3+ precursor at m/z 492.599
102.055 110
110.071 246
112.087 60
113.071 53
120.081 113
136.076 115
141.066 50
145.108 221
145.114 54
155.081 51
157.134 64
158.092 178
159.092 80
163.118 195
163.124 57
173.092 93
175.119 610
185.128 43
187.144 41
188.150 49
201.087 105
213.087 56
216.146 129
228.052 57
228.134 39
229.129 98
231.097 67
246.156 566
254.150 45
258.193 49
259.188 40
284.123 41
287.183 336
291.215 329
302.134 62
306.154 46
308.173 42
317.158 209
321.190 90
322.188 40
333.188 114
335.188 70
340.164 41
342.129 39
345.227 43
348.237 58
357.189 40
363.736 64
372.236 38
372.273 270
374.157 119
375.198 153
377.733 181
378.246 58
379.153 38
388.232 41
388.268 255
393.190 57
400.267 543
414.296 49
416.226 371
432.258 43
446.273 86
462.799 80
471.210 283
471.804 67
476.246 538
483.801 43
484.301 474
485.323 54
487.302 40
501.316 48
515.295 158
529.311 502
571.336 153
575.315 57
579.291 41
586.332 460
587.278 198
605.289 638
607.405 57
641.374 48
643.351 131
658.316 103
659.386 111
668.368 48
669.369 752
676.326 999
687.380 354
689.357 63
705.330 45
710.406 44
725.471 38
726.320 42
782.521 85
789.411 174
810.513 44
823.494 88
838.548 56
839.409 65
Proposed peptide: [+144.1021]-AALEGTLAETEAR - 99%
Mods: an iTRAQ 4-plex tag on the N-terminus
Molecular formula: C59[13C]3H106N17[15N]O23
Calculated monoisotopic mass: 1474.7749 Da
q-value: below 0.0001
From protein: Keratin, type I cytoskeletal 19 (Krt19, P19001)
Species: Mus musculus
Observed mass: 1474.775 Da
Order not fixed by the main ion series: none
Matched peaks:
ion	m/z
y1	175.119
y2	246.156
y3	375.198
y4	476.246
y5	605.289
y6	676.326
y7	789.411
b1	216.146
b2	287.183
b3	400.267
b4	529.311
b5	586.332
b6	687.380
y1-NH3	158.092
y2-NH3	229.129
y3-H2O	357.189
y5-H2O	587.278
y6-H2O	658.316
b6-H2O	669.369
a1	188.150
a2	259.188
a3	372.273
a4	501.316
a6	659.386
AL-CO internal	157.134
AE-CO internal	173.092
AL internal	185.128
AE internal	201.087
ET-H2O internal	213.087
ET internal	231.097
AET-H2O internal	284.123
AET internal	302.134
imm E	102.055
imm R-NH3	112.087
tag ion	145.108

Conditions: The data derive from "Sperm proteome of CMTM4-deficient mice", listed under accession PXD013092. Source organism: Mus musculus. Sample details: material: sperm; itraq mix: Cmtm4 knockout and wild type. Protein digestion was performed with trypsin. The instrument used was Q Exactive.